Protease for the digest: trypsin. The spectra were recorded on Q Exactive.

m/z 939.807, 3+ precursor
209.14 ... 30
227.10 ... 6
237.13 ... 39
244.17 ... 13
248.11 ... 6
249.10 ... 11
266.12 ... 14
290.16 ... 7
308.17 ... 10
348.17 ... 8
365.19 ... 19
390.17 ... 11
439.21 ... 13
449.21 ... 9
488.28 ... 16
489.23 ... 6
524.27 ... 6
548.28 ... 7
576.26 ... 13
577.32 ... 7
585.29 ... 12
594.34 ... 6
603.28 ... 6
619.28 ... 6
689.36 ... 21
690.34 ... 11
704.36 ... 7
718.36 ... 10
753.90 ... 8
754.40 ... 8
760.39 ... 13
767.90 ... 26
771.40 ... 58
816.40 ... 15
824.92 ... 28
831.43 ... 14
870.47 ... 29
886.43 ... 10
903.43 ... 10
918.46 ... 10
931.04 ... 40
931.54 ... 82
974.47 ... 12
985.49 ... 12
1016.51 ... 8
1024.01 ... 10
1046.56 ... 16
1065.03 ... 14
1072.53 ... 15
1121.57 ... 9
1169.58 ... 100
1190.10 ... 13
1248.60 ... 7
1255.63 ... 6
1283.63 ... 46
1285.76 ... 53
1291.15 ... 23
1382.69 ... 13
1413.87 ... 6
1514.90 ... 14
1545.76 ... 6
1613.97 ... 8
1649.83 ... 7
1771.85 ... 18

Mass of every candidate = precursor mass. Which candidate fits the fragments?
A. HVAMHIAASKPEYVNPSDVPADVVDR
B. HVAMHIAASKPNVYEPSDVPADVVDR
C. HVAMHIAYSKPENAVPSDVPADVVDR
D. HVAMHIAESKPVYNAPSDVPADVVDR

Pick A, HVAMHIAASKPEYVNPSDVPADVVDR.

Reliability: 0.99
Annotation: 488.28 y4, 771.40 y7, 870.47 y8, 985.49 y9, 1072.53 y10, 1169.58 y11, 585.29 y11 2+, 1283.63 y12, 1382.69 y13, 1545.76 y14, 1771.85 y16, 886.43 y16 2+, 1065.03 y20 2+, 1121.57 y21 2+, 1190.10 y22 2+, 1255.63 y23 2+, 1291.15 y24 2+, 237.13 b2, 308.17 b3, 439.21 b4, 689.36 b6, 760.39 b7, 831.43 b8, 918.46 b9, 1046.56 b10, 718.36 b13 2+, 767.90 b14 2+, 824.92 b15 2+, 974.47 b18 2+, 1024.01 b19 2+, 290.16 b3-H2O, 816.40 b15-NH3 2+, 209.14 a2, 227.10 internal PE, 390.17 internal PEY, 489.23 internal PEYV, 603.28 internal PEYVN
Likely interfering peptide: QHVTKPVVAYIAGVTAPK [z=2] - 244.17 y2, 266.12 b2, 365.19 b3, 594.34 b5, 1285.76 y13, 1413.87 y14, 1514.90 y15, 1613.97 y16